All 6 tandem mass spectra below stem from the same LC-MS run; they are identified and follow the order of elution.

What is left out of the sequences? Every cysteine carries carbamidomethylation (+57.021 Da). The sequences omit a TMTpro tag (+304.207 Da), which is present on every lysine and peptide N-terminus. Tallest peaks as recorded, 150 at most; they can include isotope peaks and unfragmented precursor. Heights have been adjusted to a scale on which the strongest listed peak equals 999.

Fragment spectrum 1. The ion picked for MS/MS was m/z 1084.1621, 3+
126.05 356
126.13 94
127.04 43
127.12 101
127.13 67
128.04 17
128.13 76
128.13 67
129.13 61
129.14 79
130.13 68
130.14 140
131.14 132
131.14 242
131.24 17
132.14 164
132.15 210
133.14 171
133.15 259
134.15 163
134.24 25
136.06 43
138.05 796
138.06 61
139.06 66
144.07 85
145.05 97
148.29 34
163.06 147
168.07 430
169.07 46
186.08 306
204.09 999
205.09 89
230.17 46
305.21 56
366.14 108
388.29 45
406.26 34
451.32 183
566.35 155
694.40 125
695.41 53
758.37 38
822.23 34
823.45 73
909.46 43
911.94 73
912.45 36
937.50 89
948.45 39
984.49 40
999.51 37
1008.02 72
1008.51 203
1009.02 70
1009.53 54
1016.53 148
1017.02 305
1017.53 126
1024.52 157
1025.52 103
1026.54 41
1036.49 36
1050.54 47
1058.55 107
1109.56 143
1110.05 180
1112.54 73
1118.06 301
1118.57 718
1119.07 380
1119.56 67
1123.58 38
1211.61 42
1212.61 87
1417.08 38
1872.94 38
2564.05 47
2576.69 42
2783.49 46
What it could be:
- TSN[+1216.4229]SSQVSNEQDK isolated at M+2 - very likely
Explained intensity: 75%
Cleavages seen: 7 of 12
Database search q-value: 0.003
Protein match: Transport and Golgi organization protein 1 homolog (MIA3, Q5JRA6)
Fragment ions: 126.13 tag reporter, 127.12 tag reporter, 127.13 tag reporter, 128.13 tag reporter, 128.13 tag reporter, 129.13 tag reporter, 129.14 tag reporter, 130.13 tag reporter, 130.14 tag reporter, 131.14 tag reporter, 131.14 tag reporter, 132.14 tag reporter, 132.15 tag reporter, 133.14 tag reporter, 133.15 tag reporter, 134.15 tag reporter, 138.05 HexNAc fragment, 139.06 HexNAc fragment isotope, 144.07 HexNAc fragment, 168.07 HexNAc-2H2O, 169.07 HexNAc-2H2O isotope, 186.08 HexNAc-H2O, 204.09 HexNAc, 205.09 HexNAc isotope, 305.21 intact tag, 366.14 HexHexNAc, 406.26 b1, 451.32 y1, 566.35 y2, 694.40 y3, 695.41 y3 isotope, 823.45 y4, 909.46 b6, 1016.53 Y0²⁺, 1017.02 Y0²⁺ isotope, 1017.53 Y0²⁺ 2nd isotope, 1024.52 y6, 1025.52 y6 isotope, 1118.06 Y1²⁺, 1118.57 Y1²⁺ isotope, 1119.07 Y1²⁺ 2nd isotope, 1119.56 Y1²⁺ 3rd isotope, 1123.58 y7

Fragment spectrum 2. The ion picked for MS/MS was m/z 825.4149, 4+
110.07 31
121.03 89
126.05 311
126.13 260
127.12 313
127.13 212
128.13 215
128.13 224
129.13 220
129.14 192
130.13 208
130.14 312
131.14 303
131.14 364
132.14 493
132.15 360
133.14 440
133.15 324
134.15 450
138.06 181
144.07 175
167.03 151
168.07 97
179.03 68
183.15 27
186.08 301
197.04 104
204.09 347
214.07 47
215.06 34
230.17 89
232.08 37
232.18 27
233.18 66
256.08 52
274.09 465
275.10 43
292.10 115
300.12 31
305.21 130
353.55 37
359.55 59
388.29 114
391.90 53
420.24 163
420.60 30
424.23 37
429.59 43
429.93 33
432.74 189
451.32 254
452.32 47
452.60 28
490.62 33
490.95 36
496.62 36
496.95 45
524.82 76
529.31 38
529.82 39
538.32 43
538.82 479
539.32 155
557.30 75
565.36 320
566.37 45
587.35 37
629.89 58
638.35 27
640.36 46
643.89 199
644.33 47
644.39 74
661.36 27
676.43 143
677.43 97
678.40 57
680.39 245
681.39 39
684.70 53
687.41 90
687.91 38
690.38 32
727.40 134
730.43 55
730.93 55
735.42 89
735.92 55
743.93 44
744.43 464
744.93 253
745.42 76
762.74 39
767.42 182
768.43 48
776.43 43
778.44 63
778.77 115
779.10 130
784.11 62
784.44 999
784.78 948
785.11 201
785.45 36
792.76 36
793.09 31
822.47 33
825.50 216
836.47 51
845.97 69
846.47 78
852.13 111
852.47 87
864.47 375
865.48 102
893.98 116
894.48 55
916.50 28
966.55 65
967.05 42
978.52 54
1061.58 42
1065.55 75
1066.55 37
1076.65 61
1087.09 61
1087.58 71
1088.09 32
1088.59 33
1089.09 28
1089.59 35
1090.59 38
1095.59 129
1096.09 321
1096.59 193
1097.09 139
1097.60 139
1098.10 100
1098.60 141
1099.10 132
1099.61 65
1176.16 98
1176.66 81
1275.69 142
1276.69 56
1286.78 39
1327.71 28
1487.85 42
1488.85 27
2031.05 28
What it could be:
- DHSKPISNPSDNK and O-linked sugar of composition HexNAc1Hex1NeuAc2 (+947.323 Da), position not fixed by the fragments - very likely
Fragment ions: 110.07 immonium H, 126.13 tag reporter, 127.12 tag reporter, 127.13 tag reporter, 128.13 tag reporter, 128.13 tag reporter, 129.13 tag reporter, 129.14 tag reporter, 130.13 tag reporter, 130.14 tag reporter, 131.14 tag reporter, 131.14 tag reporter, 132.14 tag reporter, 132.15 tag reporter, 133.14 tag reporter, 133.15 tag reporter, 134.15 tag reporter, 138.06 HexNAc fragment, 144.07 HexNAc fragment, 168.07 HexNAc-2H2O, 186.08 HexNAc-H2O, 204.09 HexNAc, 274.09 NeuAc-H2O, 275.10 NeuAc-H2O isotope, 292.10 NeuAc, 300.12 int PSD, 305.21 intact tag, 359.55 b4³⁺, 391.90 b5³⁺, 420.24 b1, 424.23 y5-NH3²⁺, 429.59 b6³⁺, 429.93 b6³⁺ isotope, 432.74 y5²⁺, 451.32 y1, 452.32 y1 isotope, 496.62 b8³⁺, 496.95 b8³⁺ isotope, 529.31 a2, 529.82 b4-H2O²⁺, 538.82 b4²⁺, 539.32 b4²⁺ isotope, 557.30 b2, 565.36 y2, 566.37 y2 isotope, 587.35 b5²⁺, 638.35 y9²⁺, 643.89 b6²⁺, 644.33 b3, 644.39 b6²⁺ isotope, 678.40 b7-H2O²⁺, 680.39 y3, 681.39 y3 isotope, 687.41 b7²⁺, 687.91 b7²⁺ isotope, 735.42 b8-H2O²⁺, 735.92 b8-H2O²⁺ isotope, 744.43 b8²⁺, 744.93 b8²⁺ isotope, 745.42 b8²⁺ 2nd isotope, 767.42 y4, 768.43 y4 isotope, 784.44 b9-NH3²⁺, 836.47 b10²⁺, 852.13 Y1³⁺, 852.47 Y1³⁺ isotope, 864.47 y5, 865.48 y5 isotope, 893.98 b11²⁺, 894.48 b11²⁺ isotope, 966.55 y12²⁺, 967.05 y12²⁺ isotope, 978.52 y6, 1065.55 y7, 1066.55 y7 isotope, 1176.16 Y0²⁺, 1176.66 Y0²⁺ isotope, 1275.69 y9, 1276.69 y9 isotope, 1286.78 b6, 1487.85 b8, 1488.85 b8 isotope

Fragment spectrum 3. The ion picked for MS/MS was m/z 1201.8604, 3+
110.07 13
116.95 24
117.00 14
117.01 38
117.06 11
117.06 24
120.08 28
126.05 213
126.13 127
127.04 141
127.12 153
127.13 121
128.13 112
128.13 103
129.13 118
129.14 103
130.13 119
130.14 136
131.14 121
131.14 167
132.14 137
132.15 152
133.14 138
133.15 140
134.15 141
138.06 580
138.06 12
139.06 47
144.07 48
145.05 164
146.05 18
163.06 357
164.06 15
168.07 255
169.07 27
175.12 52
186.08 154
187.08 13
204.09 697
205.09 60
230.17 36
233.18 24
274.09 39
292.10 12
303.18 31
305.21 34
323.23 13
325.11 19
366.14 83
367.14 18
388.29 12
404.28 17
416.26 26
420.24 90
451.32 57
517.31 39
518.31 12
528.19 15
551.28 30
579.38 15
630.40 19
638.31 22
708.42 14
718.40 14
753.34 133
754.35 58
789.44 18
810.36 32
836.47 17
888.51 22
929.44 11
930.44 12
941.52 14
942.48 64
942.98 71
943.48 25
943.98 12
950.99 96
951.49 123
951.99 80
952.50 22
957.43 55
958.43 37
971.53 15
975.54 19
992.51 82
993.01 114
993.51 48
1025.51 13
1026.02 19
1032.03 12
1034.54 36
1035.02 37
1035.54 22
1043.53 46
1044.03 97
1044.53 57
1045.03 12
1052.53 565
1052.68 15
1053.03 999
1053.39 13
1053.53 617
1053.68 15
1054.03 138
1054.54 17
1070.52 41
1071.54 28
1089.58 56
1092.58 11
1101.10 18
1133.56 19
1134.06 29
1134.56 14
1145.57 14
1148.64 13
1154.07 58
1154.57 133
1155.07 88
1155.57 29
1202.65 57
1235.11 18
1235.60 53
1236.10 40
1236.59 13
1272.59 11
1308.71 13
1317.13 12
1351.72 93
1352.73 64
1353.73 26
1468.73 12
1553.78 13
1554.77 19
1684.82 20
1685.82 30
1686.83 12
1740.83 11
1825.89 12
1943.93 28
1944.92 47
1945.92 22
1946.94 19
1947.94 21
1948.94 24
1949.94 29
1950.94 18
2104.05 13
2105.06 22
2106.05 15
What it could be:
- DMSDGFISNLTIQR carrying about 1703 Da of N-glycan of unsettled composition - very likely
Fragment ions: 120.08 immonium F, 126.13 tag reporter, 127.12 tag reporter, 127.13 tag reporter, 128.13 tag reporter, 128.13 tag reporter, 129.13 tag reporter, 129.14 tag reporter, 130.13 tag reporter, 130.14 tag reporter, 131.14 tag reporter, 131.14 tag reporter, 132.14 tag reporter, 132.15 tag reporter, 133.14 tag reporter, 133.15 tag reporter, 134.15 tag reporter, 138.06 HexNAc fragment, 139.06 HexNAc fragment isotope, 144.07 HexNAc fragment, 168.07 HexNAc-2H2O, 169.07 HexNAc-2H2O isotope, 175.12 y1, 186.08 HexNAc-H2O, 187.08 HexNAc-H2O isotope, 204.09 HexNAc, 205.09 HexNAc isotope, 303.18 y2, 305.21 intact tag, 366.14 HexHexNAc, 367.14 HexHexNAc isotope, 416.26 y3, 420.24 b1, 517.31 y4, 518.31 y4 isotope, 528.19 Hex2HexNAc, 551.28 b2, 630.40 y5, 638.31 b3, 753.34 b4, 754.35 b4 isotope, 810.36 b5, 929.44 a6, 930.44 a6 isotope, 950.99 Y0²⁺, 951.49 Y0²⁺ isotope, 951.99 Y0²⁺ 2nd isotope, 952.50 Y0²⁺ 3rd isotope, 957.43 b6, 958.43 b6 isotope, 1052.53 Y1²⁺, 1053.03 Y1²⁺ isotope, 1053.53 Y1²⁺ 2nd isotope, 1054.03 Y1²⁺ 3rd isotope, 1070.52 b7, 1148.64 y10, 1154.07 Y2²⁺, 1154.57 Y2²⁺ isotope, 1155.07 Y2²⁺ 2nd isotope, 1155.57 Y2²⁺ 3rd isotope, 1235.11 Y3²⁺, 2104.05 Y1, 2105.06 Y1 isotope, 2106.05 Y1 2nd isotope

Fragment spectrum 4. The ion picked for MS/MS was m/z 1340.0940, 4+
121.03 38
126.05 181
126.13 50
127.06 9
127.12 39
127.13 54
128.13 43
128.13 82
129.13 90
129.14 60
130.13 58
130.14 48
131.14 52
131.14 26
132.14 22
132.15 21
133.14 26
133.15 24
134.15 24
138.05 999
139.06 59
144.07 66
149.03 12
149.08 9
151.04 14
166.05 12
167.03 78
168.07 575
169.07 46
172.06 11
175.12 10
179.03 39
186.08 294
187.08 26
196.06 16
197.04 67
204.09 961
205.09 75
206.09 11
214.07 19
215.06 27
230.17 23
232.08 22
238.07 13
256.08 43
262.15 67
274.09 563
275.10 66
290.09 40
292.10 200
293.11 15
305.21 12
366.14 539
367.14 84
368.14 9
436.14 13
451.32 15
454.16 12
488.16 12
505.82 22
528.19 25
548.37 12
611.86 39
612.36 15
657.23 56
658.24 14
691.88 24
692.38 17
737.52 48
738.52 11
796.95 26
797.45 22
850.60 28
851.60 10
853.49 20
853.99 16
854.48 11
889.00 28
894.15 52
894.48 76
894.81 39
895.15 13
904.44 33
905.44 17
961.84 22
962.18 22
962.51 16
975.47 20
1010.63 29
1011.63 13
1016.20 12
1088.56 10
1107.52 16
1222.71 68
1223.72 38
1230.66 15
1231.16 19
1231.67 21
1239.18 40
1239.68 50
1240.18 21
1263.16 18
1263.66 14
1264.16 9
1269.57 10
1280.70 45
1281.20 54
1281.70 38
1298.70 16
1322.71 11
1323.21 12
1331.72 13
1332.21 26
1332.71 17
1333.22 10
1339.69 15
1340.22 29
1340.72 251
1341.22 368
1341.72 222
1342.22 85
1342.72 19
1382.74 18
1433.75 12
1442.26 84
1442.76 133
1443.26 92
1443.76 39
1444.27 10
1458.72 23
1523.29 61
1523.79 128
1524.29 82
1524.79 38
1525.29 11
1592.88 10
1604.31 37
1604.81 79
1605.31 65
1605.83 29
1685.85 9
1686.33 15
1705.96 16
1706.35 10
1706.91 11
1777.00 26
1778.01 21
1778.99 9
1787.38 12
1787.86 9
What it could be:
- KLCPDCPLLAPLNDSR plus an N-glycan near 2880 Da; its composition is open - very likely
Fragment ions: 126.13 tag reporter, 127.12 tag reporter, 127.13 tag reporter, 128.13 tag reporter, 128.13 tag reporter, 129.13 tag reporter, 129.14 tag reporter, 130.13 tag reporter, 130.14 tag reporter, 131.14 tag reporter, 131.14 tag reporter, 132.14 tag reporter, 132.15 tag reporter, 133.14 tag reporter, 133.15 tag reporter, 134.15 tag reporter, 138.05 HexNAc fragment, 139.06 HexNAc fragment isotope, 144.07 HexNAc fragment, 168.07 HexNAc-2H2O, 169.07 HexNAc-2H2O isotope, 186.08 HexNAc-H2O, 187.08 HexNAc-H2O isotope, 204.09 HexNAc, 205.09 HexNAc isotope, 206.09 HexNAc 2nd isotope, 262.15 y2, 305.21 intact tag, 366.14 HexHexNAc, 367.14 HexHexNAc isotope, 368.14 HexHexNAc 2nd isotope, 505.82 b3²⁺, 528.19 Hex2HexNAc, 611.86 b5²⁺, 612.36 b5²⁺ isotope, 691.88 b6²⁺, 692.38 b6²⁺ isotope, 737.52 b1, 738.52 b1 isotope, 796.95 b8²⁺, 797.45 b8²⁺ isotope, 850.60 b2, 851.60 b2 isotope, 853.49 b9²⁺, 853.99 b9²⁺ isotope, 889.00 b10²⁺, 894.15 Y1³⁺, 894.48 Y1³⁺ isotope, 894.81 Y1³⁺ 2nd isotope, 895.15 Y1³⁺ 3rd isotope, 961.84 Y2³⁺, 962.18 Y2³⁺ isotope, 962.51 Y2³⁺ 2nd isotope, 1010.63 b3, 1011.63 b3 isotope, 1222.71 b5, 1223.72 b5 isotope, 1239.18 Y0²⁺, 1239.68 Y0²⁺ isotope, 1240.18 Y0²⁺ 2nd isotope, 1382.74 b6, 1442.26 Y2²⁺, 1442.76 Y2²⁺ isotope, 1443.26 Y2²⁺ 2nd isotope, 1443.76 Y2²⁺ 3rd isotope, 1523.29 Y3²⁺, 1523.79 Y3²⁺ isotope, 1524.29 Y3²⁺ 2nd isotope, 1524.79 Y3²⁺ 3rd isotope, 1604.31 Y4²⁺, 1604.81 Y4²⁺ isotope, 1605.31 Y4²⁺ 2nd isotope, 1705.96 b9, 1777.00 b10, 1778.01 b10 isotope

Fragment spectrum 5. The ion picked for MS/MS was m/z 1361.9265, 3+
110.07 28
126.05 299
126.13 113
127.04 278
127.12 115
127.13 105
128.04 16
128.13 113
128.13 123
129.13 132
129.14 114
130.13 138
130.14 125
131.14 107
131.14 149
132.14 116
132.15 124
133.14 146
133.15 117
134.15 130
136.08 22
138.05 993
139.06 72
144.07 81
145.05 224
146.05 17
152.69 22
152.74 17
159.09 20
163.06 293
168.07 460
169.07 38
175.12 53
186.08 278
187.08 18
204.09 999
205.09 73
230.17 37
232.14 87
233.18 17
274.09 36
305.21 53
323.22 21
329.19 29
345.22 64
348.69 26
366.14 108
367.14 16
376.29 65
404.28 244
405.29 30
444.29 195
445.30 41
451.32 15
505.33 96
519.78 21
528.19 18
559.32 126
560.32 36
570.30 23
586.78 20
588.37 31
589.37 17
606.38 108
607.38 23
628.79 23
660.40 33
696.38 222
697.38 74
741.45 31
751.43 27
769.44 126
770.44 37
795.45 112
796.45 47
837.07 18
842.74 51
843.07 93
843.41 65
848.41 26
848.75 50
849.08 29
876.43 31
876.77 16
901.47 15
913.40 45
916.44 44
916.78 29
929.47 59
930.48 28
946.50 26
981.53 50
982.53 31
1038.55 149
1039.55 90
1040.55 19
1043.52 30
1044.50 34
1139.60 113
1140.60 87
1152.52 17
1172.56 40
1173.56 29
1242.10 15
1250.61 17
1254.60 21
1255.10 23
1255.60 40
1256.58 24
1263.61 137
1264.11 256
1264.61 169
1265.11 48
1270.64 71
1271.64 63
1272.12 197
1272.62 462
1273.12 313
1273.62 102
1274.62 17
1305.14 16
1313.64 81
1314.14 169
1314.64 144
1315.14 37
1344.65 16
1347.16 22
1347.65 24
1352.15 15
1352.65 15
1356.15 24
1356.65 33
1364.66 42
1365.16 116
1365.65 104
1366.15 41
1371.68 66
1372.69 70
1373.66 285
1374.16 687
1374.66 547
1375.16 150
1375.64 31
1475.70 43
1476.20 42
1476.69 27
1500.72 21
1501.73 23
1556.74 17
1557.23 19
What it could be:
- VTTYCN[+1540.5285]ETMTGWVHDVLGR - very likely
Explained intensity: 75%
Cleavages seen: 18 of 18
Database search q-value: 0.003
Protein match: Dipeptidyl peptidase 1 (CTSC, P53634)
Fragment ions: 110.07 immonium H, 126.13 tag reporter, 127.12 tag reporter, 127.13 tag reporter, 128.13 tag reporter, 128.13 tag reporter, 129.13 tag reporter, 129.14 tag reporter, 130.13 tag reporter, 130.14 tag reporter, 131.14 tag reporter, 131.14 tag reporter, 132.14 tag reporter, 132.15 tag reporter, 133.14 tag reporter, 133.15 tag reporter, 134.15 tag reporter, 136.08 immonium Y, 138.05 HexNAc fragment, 139.06 HexNAc fragment isotope, 144.07 HexNAc fragment, 159.09 immonium W, 168.07 HexNAc-2H2O, 169.07 HexNAc-2H2O isotope, 175.12 y1, 186.08 HexNAc-H2O, 187.08 HexNAc-H2O isotope, 204.09 HexNAc, 205.09 HexNAc isotope, 232.14 y2, 305.21 intact tag, 345.22 y3, 348.69 y6²⁺, 366.14 HexHexNAc, 367.14 HexHexNAc isotope, 376.29 a1, 404.28 b1, 405.29 b1 isotope, 444.29 y4, 445.30 y4 isotope, 505.33 b2, 519.78 y9²⁺, 528.19 Hex2HexNAc, 559.32 y5, 560.32 y5 isotope, 570.30 y10²⁺, 588.37 b3-H2O, 589.37 b3-H2O isotope, 606.38 b3, 607.38 b3 isotope, 696.38 y6, 697.38 y6 isotope, 741.45 a4, 751.43 b4-H2O, 769.44 b4, 770.44 b4 isotope, 795.45 y7, 796.45 y7 isotope, 848.41 Y0³⁺, 848.75 Y0³⁺ isotope, 849.08 Y0³⁺ 2nd isotope, 901.47 a5, 929.47 b5, 930.48 b5 isotope, 981.53 y8, 982.53 y8 isotope, 1038.55 y9, 1039.55 y9 isotope, 1040.55 y9 2nd isotope, 1043.52 b6, 1139.60 y10, 1140.60 y10 isotope, 1172.56 b7, 1173.56 b7 isotope, 1255.60 b8-H2O, 1256.58 b8-NH3, 1270.64 y11, 1271.64 y11 isotope, 1272.12 Y0²⁺, 1272.62 Y0²⁺ isotope, 1273.12 Y0²⁺ 2nd isotope, 1273.62 Y0²⁺ 3rd isotope, 1371.68 y12, 1372.69 y12 isotope, 1373.66 Y1²⁺, 1374.16 Y1²⁺ isotope, 1374.66 Y1²⁺ 2nd isotope, 1375.16 Y1²⁺ 3rd isotope, 1500.72 y13, 1501.73 y13 isotope

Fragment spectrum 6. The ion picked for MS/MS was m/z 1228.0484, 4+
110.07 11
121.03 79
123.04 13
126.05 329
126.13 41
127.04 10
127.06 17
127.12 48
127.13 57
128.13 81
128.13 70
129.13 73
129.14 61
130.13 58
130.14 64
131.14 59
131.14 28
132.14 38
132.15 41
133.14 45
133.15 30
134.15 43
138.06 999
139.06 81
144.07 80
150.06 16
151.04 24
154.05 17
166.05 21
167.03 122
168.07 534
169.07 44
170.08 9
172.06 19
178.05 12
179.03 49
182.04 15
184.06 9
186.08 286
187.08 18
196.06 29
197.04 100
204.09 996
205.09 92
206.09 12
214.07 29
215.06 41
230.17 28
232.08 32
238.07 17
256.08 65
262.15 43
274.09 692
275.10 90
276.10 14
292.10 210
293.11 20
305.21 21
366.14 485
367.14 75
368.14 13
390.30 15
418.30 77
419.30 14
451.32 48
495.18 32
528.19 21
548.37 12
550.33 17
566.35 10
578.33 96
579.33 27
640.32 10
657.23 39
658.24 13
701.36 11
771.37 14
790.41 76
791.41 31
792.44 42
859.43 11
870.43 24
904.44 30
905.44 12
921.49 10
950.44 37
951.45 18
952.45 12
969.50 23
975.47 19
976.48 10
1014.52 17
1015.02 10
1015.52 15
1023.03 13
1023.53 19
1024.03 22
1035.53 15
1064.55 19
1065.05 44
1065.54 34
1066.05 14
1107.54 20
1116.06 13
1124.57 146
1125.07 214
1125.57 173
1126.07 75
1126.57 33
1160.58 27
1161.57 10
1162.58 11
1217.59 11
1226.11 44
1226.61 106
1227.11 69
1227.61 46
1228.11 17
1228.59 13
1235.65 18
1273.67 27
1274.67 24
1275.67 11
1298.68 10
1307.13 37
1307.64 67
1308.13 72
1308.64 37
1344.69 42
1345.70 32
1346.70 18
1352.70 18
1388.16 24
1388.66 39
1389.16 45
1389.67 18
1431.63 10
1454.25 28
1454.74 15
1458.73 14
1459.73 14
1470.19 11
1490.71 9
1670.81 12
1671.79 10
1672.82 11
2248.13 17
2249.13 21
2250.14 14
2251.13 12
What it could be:
- DGYMVVN[+2204.7724]VSSLSLNEPEDK - very likely
Explained intensity: 62%
Cleavages seen: 7 of 18
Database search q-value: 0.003
Protein match: Protein GPR107 (GPR107, Q5VW38)
Fragment ions: 126.13 tag reporter, 127.12 tag reporter, 127.13 tag reporter, 128.13 tag reporter, 128.13 tag reporter, 129.13 tag reporter, 129.14 tag reporter, 130.13 tag reporter, 130.14 tag reporter, 131.14 tag reporter, 131.14 tag reporter, 132.14 tag reporter, 132.15 tag reporter, 133.14 tag reporter, 133.15 tag reporter, 134.15 tag reporter, 138.06 HexNAc fragment, 139.06 HexNAc fragment isotope, 144.07 HexNAc fragment, 168.07 HexNAc-2H2O, 169.07 HexNAc-2H2O isotope, 186.08 HexNAc-H2O, 187.08 HexNAc-H2O isotope, 204.09 HexNAc, 205.09 HexNAc isotope, 206.09 HexNAc 2nd isotope, 274.09 NeuAc-H2O, 275.10 NeuAc-H2O isotope, 276.10 NeuAc-H2O 2nd isotope, 292.10 NeuAc, 293.11 NeuAc isotope, 305.21 intact tag, 366.14 HexHexNAc, 367.14 HexHexNAc isotope, 368.14 HexHexNAc 2nd isotope, 451.32 y1, 528.19 Hex2HexNAc, 657.23 HexHexNAcNeuAc, 658.24 HexHexNAcNeuAc isotope, 771.37 b4, 792.44 y4, 870.43 b5, 969.50 b6, 1035.53 y6, 1235.65 y8, 1352.70 Y0²⁺, 1454.25 Y1²⁺, 1454.74 Y1²⁺ isotope

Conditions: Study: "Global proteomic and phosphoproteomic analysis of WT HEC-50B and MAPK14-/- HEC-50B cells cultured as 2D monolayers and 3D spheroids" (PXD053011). Species: Homo sapiens. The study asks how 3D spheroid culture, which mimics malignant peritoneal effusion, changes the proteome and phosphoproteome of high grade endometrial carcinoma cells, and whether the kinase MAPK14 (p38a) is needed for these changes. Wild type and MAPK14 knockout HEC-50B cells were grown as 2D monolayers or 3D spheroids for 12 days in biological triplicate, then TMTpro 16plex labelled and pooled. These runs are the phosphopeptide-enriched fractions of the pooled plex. Sample conditions: strain: HEC-50B; material: cells; time: 12 days culture; extract: phosphopeptides (Fe-NTA enrichment); mixed conditions: wild type and MAPK14 knockout, 2D monolayer and 3D spheroid; fraction: 4. Digest: trypsin. Instrument: Orbitrap Exploris 480 (fragmentation by HCD).